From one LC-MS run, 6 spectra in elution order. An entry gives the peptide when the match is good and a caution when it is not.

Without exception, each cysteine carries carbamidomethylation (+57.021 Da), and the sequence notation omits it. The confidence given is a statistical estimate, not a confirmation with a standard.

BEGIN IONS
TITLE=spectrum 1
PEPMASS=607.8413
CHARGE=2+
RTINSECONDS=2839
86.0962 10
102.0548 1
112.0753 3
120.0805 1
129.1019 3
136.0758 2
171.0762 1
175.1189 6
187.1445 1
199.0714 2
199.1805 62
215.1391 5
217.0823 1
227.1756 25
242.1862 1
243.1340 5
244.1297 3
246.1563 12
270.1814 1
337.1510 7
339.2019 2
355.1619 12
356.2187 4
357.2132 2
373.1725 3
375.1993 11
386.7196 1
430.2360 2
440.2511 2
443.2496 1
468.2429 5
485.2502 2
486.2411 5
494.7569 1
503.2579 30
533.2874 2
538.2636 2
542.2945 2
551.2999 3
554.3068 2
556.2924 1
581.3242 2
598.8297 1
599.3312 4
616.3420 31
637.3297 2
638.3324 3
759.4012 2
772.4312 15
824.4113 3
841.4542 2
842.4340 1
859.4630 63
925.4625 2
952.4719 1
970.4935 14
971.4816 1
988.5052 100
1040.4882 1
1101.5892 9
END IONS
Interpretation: LLEEISQINR
Confidence in the match: 0.65
Alternative assignments: anything else (prob. 0.35)
Neutral mass: 1213.668 Da
Explained peaks:
* 86.0962 = immonium L/I
* 102.0548 = immonium E
* 175.1189 = y1
* 199.1805 = a2
* 215.1391 = internal-LE-CO
* 227.1756 = b2
* 243.1340 = internal-LE
* 356.2187 = b3
* 430.2360 = y7²⁺
* 486.2411 = y8-NH3²⁺
* 494.7569 = y8²⁺
* 542.2945 = y9-H2O²⁺
* 551.2999 = y9²⁺
* 598.8297 = precursor-H2O²⁺
* 599.3312 = precursor-NH3²⁺
* 841.4542 = y7-H2O
* 842.4340 = y7-NH3
* 859.4630 = y7
* 970.4935 = y8-H2O
* 971.4816 = y8-NH3
* 988.5052 = y8
* 1101.5892 = y9

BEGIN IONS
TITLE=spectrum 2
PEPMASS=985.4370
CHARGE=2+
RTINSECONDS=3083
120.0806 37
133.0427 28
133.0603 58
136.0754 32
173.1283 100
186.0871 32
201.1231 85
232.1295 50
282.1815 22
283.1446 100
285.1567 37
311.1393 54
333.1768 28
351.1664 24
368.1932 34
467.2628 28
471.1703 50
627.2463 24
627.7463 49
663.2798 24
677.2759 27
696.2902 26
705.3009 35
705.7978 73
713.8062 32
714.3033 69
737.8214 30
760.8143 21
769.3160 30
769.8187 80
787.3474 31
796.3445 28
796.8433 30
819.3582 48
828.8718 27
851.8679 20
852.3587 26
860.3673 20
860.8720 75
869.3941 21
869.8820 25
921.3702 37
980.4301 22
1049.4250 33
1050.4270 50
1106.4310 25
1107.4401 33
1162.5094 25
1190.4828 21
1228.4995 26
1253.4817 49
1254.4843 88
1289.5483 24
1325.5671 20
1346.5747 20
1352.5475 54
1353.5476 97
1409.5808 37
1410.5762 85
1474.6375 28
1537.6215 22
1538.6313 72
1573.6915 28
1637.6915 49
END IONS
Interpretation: no reliable match
Neutral mass: 1968.859 Da

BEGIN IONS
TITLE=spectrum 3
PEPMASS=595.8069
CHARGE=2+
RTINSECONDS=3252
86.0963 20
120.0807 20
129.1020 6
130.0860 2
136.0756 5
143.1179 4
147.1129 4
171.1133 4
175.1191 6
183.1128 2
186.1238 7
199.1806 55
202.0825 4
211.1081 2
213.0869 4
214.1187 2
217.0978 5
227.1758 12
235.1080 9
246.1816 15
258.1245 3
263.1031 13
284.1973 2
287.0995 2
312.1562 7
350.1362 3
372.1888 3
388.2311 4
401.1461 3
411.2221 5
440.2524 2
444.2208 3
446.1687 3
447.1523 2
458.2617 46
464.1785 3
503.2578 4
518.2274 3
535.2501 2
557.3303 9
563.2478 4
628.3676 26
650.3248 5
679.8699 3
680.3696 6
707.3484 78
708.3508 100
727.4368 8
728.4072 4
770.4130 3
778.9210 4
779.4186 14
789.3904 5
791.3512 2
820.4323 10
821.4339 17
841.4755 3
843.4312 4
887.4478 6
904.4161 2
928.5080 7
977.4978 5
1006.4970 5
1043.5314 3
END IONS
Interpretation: FDSNVAVPDVK
Confidence in the match: 0.99
Calculated mass: 1189.5979 Da
Intensity explained: 32%
From protein: Enoyl reductase (ER) domain-containing protein (KIW84_043701, A0A9D4XEI3)
Neutral mass: 1189.599 Da
Order taken from the database: P8-D9
Explained peaks:
* 120.0807 = immonium F
* 129.1020 = y1-H2O
* 130.0860 = y1-NH3
* 147.1129 = y1
* 235.1080 = a2
* 246.1816 = y2
* 263.1031 = b2
* 312.1562 = internal-VPD
* 350.1362 = b3
* 372.1888 = internal-SNVA
* 411.2221 = internal-VPDV
* 440.2524 = y4-H2O
* 446.1687 = b4-H2O
* 447.1523 = b4-NH3
* 458.2617 = y4
* 464.1785 = b4
* 535.2501 = a5
* 557.3303 = y5
* 563.2478 = b5
* 628.3676 = y6
* 727.4368 = y7
* 841.4755 = y8
* 928.5080 = y9
* 1043.5314 = y10

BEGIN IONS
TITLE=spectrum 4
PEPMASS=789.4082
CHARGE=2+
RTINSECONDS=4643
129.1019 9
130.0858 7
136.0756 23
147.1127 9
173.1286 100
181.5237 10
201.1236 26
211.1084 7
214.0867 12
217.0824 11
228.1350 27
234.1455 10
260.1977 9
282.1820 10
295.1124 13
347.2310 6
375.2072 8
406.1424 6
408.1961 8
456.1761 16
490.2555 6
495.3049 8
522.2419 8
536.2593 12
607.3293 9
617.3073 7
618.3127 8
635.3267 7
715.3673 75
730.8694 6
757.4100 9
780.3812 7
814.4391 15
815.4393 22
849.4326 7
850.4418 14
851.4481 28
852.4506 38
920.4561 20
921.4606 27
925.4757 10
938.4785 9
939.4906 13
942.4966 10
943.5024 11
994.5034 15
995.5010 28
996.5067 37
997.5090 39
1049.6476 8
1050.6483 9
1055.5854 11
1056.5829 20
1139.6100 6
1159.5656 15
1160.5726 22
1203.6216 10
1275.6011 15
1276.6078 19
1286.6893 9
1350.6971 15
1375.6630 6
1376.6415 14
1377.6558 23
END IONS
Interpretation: no reliable match
Neutral mass: 1576.802 Da

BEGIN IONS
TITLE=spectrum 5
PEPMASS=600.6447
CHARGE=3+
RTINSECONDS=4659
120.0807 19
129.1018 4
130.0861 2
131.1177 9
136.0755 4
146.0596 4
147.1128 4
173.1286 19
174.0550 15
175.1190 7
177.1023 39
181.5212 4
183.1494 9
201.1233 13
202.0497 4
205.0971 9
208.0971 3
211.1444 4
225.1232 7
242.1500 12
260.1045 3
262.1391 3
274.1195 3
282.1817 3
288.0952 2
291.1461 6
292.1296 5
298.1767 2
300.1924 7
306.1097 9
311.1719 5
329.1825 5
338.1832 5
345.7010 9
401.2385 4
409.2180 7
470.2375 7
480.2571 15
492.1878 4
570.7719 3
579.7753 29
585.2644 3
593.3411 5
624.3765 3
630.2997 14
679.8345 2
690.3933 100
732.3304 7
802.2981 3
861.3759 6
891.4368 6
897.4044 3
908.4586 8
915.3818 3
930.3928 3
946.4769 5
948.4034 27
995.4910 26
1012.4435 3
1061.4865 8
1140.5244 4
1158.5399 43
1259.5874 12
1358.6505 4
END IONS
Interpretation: LQSIVTPLSEFDHADK
Confidence in the match: 0.99
Calculated mass: 1798.9101 Da
Intensity explained: 41%
From protein: Ferritin (KIW84_021039, A0A9D4Y7B2)
Neutral mass: 1798.912 Da
Order taken from the database: L1-Q2, H13-A14
Explained peaks:
* 120.0807 = immonium F
* 129.1018 = y1-H2O
* 130.0861 = y1-NH3
* 147.1128 = y1
* 225.1232 = b2-NH3
* 242.1500 = b2
* 262.1391 = y2
* 282.1817 = internal-SIV-H2O
* 298.1767 = internal-VTP
* 300.1924 = internal-SIV
* 311.1719 = b3-H2O
* 329.1825 = b3
* 401.2385 = internal-SIVT
* 470.2375 = y4
* 570.7719 = y10-H2O²⁺
* 579.7753 = y10²⁺
* 585.2644 = y5
* 624.3765 = b6-H2O
* 630.2997 = y11²⁺
* 679.8345 = y12²⁺
* 732.3304 = y6
* 861.3759 = y7
* 930.3928 = y8-H2O
* 948.4034 = y8
* 1061.4865 = y9
* 1140.5244 = y10-H2O
* 1158.5399 = y10
* 1259.5874 = y11
* 1358.6505 = y12

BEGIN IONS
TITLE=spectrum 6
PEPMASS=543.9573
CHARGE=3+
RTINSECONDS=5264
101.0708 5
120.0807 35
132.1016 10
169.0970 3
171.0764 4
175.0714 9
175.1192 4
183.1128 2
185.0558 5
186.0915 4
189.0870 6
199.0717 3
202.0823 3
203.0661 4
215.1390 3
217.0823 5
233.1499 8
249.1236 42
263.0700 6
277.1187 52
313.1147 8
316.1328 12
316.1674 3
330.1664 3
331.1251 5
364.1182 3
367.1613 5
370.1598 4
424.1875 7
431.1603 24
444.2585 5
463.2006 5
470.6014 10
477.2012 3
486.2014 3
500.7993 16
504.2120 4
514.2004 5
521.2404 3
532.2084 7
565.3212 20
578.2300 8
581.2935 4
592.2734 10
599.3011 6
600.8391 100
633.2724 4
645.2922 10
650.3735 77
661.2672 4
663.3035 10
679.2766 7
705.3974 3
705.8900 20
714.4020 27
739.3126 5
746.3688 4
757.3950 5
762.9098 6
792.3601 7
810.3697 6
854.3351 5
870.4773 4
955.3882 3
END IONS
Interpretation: DSQVAEILNEISRR
Confidence in the match: 0.99
Calculated mass: 1628.8482 Da
Intensity explained: 46%
Neutral mass: 1628.850 Da
Order taken from the database: D1-S2, L8-R13
Explained peaks:
* 101.0708 = immonium Q
* 175.0714 = a2
* 175.1192 = y1
* 185.0558 = b2-H2O
* 203.0661 = b2
* 313.1147 = b3-H2O
* 330.1664 = internal-EIS
* 331.1251 = b3
* 444.2585 = y7²⁺
* 500.7993 = y8²⁺
* 565.3212 = y9²⁺
* 600.8391 = y10²⁺
* 650.3735 = y11²⁺
* 705.3974 = y12-H2O²⁺
* 705.8900 = y12-NH3²⁺
* 714.4020 = y12²⁺
* 757.3950 = y6-NH3
* 870.4773 = y7-NH3
Probably mixed in: FEFPAM(+15.99)DTL (2+, m/z 543.75): y1 132.1016, y2 233.1499, b2 277.1187, b3 424.1875, b4 521.2404, b5 592.2734, y6 663.3035, b6 739.3126, y7 810.3697, b7 854.3351, b8 955.3882

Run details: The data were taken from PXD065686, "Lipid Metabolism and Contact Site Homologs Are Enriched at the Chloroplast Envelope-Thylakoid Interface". Sample from Lathyrus oleraceus. The sample: material: chloroplast membrane fraction; extract: sucrose gradient membrane fraction, in-gel tryptic digest. The peptides come from proteins digested with trypsin. Acquisition was done on Orbitrap Eclipse.